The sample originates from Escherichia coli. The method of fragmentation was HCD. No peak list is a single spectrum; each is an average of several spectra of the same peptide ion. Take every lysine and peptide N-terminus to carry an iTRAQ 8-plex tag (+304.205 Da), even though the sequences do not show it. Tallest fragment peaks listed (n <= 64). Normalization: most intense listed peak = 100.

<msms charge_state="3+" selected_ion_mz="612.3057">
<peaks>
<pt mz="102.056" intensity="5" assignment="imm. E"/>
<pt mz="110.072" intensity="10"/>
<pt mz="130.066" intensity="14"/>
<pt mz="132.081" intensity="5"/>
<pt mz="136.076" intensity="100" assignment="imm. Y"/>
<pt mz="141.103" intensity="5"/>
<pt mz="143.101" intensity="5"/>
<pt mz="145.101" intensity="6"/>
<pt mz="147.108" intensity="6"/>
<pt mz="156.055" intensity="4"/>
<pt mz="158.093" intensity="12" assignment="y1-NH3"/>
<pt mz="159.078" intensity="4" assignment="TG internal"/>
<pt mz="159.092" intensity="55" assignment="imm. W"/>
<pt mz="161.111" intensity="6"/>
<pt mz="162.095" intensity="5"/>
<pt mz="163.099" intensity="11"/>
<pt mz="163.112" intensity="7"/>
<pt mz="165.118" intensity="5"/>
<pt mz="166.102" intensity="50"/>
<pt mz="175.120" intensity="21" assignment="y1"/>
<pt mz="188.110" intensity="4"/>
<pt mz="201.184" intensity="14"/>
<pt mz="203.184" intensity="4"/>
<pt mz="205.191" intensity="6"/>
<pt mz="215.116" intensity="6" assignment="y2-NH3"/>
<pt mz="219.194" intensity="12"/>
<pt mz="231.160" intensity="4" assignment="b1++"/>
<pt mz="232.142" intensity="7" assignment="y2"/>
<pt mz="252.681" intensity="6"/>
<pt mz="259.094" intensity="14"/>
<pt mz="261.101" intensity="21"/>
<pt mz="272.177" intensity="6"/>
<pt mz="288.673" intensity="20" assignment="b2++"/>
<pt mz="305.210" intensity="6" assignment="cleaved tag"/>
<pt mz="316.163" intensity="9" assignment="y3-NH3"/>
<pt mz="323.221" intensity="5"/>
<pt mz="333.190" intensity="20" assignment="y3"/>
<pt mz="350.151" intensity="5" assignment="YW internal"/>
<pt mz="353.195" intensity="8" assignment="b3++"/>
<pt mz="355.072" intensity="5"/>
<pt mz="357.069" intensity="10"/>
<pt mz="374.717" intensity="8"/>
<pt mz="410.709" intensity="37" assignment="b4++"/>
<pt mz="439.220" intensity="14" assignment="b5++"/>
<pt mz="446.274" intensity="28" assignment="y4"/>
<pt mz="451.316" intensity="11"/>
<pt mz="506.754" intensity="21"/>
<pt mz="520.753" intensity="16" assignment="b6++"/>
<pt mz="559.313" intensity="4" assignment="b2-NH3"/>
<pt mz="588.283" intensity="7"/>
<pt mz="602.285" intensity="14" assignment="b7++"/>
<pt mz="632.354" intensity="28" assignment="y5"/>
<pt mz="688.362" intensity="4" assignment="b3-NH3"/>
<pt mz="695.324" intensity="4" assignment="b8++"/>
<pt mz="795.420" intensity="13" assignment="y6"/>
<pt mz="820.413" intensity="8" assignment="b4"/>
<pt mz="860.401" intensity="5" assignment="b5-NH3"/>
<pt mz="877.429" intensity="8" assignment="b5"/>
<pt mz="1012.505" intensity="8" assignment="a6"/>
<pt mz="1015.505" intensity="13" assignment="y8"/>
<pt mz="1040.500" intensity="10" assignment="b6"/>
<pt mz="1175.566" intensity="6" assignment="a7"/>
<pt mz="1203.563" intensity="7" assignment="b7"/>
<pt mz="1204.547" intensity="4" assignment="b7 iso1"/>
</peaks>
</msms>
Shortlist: {"RDEDGYYWITGR": "99%"}
Calculated mass: 1833.8953 Da
Matched intensity: 64%
Protein: Acetyl-coenzyme A synthetase (acs, P27550)
Protein positions: 504-515
Order not fixed by the main ion series: none